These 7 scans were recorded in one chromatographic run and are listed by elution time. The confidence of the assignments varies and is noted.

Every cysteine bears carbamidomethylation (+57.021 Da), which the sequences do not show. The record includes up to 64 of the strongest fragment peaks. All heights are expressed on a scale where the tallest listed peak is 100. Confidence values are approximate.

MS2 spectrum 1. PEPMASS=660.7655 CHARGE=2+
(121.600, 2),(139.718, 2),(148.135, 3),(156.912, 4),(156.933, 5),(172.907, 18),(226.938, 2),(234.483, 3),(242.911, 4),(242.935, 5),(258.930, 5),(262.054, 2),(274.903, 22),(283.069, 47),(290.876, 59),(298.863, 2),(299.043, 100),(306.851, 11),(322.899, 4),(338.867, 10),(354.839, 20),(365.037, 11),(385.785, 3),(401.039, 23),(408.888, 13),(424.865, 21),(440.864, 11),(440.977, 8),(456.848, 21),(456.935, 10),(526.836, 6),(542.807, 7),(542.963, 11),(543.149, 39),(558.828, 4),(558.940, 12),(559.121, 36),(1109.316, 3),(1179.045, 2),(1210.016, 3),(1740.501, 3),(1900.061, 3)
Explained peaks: nothing assigned
Proposed sequence: unassigned

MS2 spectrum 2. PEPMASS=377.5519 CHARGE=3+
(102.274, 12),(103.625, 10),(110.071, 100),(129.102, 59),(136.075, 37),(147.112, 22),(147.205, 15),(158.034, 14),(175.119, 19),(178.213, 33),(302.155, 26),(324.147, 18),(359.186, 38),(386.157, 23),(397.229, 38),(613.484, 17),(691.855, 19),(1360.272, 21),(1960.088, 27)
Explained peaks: nothing assigned
Proposed sequence: not identified

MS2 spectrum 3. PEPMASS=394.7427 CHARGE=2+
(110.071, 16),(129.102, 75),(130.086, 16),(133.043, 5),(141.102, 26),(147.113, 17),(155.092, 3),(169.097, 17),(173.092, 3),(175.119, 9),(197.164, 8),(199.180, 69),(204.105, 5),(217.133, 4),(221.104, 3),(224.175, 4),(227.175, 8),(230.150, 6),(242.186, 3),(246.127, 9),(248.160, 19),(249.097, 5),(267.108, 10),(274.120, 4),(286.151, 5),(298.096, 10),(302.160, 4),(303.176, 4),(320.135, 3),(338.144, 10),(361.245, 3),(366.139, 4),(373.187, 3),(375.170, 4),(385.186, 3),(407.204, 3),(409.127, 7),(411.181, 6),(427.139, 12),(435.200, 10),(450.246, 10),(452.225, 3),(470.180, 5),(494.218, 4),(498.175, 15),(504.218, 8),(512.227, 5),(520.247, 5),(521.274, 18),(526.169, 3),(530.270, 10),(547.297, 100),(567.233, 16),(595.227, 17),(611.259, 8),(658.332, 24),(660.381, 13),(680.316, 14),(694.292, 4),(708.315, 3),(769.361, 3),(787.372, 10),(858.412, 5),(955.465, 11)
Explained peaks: nothing assigned
Proposed sequence: not identified
Several fragments fit a peptide of similar m/z: LLPAEHCITK (3+, m/z 394.55): 147.11 is y1; 227.18 is b2; 248.16 is y2; 361.25 is y3; 521.27 is y4; 658.33 is y5; 787.37 is y6; 858.41 is y7; 955.47 is y8

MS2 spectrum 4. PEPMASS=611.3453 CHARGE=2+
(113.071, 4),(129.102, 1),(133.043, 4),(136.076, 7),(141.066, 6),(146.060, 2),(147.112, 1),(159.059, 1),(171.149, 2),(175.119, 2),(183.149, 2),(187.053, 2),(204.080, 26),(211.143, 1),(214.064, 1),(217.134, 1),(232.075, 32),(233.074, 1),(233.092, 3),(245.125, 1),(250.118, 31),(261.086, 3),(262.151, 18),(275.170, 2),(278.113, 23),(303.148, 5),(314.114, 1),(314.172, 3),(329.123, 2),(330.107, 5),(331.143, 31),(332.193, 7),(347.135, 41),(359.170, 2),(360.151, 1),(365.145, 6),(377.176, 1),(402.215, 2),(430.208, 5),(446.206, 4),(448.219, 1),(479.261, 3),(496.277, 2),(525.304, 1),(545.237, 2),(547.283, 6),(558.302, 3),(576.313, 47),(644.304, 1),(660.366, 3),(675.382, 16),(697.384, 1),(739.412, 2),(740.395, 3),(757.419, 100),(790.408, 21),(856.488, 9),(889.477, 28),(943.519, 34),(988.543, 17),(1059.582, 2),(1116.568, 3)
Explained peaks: nothing assigned
Proposed sequence: not identified

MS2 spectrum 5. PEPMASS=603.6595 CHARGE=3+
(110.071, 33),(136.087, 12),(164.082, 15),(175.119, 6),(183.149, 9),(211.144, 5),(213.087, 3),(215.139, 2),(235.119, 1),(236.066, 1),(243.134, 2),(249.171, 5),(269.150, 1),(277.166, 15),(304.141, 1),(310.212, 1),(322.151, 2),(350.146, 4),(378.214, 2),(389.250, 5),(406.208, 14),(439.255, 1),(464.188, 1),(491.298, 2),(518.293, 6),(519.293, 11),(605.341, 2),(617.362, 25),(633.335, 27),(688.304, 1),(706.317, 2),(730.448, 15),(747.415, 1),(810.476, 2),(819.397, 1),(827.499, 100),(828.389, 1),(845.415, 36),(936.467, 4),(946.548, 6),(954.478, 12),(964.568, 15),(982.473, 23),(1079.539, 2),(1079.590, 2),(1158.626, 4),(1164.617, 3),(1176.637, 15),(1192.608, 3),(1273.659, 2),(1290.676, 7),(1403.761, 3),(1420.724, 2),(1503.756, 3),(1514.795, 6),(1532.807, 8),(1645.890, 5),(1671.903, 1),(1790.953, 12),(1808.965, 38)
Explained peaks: nothing assigned
Proposed sequence: unassigned

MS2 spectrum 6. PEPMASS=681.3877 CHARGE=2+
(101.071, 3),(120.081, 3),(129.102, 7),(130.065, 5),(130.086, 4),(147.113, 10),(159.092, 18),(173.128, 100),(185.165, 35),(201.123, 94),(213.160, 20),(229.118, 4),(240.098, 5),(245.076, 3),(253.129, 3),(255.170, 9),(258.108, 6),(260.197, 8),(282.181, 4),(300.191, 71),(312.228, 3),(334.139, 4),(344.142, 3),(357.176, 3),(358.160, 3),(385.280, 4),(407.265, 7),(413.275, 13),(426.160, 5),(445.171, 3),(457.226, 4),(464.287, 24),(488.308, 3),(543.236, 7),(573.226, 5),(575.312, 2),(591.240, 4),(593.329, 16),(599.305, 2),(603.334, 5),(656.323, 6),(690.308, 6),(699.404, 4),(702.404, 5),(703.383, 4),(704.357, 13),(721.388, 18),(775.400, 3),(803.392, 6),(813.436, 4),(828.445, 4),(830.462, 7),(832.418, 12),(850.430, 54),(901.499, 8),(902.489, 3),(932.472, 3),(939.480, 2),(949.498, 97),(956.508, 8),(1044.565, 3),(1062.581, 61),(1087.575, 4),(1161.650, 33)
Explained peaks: nothing assigned
Proposed sequence: not identified

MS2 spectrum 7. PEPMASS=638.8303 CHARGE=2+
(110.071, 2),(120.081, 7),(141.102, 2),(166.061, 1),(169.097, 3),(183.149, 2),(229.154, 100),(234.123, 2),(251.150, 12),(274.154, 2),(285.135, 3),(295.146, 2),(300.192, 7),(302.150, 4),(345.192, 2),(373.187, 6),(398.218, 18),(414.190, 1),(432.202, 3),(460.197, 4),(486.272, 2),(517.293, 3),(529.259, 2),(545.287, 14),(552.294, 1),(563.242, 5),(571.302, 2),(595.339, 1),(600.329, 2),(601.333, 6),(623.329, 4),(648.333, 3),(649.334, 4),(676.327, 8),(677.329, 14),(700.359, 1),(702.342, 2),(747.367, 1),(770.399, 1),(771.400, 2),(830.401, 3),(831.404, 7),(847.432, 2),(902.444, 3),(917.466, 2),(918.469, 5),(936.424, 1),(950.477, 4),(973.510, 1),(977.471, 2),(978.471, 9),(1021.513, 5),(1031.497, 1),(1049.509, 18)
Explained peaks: nothing assigned
Proposed sequence: not identified

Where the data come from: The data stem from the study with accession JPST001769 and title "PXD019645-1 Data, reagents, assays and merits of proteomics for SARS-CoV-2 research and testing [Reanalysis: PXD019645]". Protein cleavage by trypsin. For these measurements the instrument was Orbitrap Fusion Lumos.